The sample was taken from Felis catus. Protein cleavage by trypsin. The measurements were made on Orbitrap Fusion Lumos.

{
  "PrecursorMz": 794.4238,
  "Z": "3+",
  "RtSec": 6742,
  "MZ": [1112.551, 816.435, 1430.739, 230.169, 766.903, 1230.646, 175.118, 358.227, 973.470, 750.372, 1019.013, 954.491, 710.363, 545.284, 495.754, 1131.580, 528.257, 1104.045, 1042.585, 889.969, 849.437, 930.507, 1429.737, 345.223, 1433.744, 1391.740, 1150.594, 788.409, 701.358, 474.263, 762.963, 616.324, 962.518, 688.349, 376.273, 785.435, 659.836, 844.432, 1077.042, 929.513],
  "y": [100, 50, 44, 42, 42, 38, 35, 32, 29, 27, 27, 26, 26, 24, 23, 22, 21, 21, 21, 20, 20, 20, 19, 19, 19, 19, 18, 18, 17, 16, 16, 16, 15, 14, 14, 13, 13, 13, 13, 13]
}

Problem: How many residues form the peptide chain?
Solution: 19 residues in total.

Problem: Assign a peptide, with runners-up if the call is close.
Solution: [TMT6plex]-TSSAREELQSTLVFEEIGR
Conf.: near certain
Other contenders: none

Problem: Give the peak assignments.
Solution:
175.118	y(1)
345.223	y(3)
474.263	y(4)
750.372	y(6)
849.437	y(7)
962.518	y(8)
1150.594	y(10)
1391.740	y(12)
495.754	b(7)^2
616.324	b(9)^2
659.836	b(10)^2
710.363	b(11)^2
766.903	b(12)^2
816.435	b(13)^2
889.969	b(14)^2
954.491	b(15)^2
1019.013	b(16)^2
844.432	b(6)-NH3
973.470	b(7)-NH3
701.358	b(11)-H2O^2
788.409	prec-H2O^3
230.169	cleaved tag

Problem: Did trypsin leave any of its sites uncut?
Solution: The sequence shows 1: after R5.

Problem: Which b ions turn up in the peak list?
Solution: b7, b9, b10, b11, b12, b13, b14, b15 and b16.

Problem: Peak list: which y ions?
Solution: y1, y3, y4, y6, y7, y8, y10 and y12.

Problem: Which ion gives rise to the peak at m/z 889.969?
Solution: The signal at m/z 889.969 corresponds to b(14)^2, namely the first 14 residues (TSSAREELQSTLVF), charge 2+.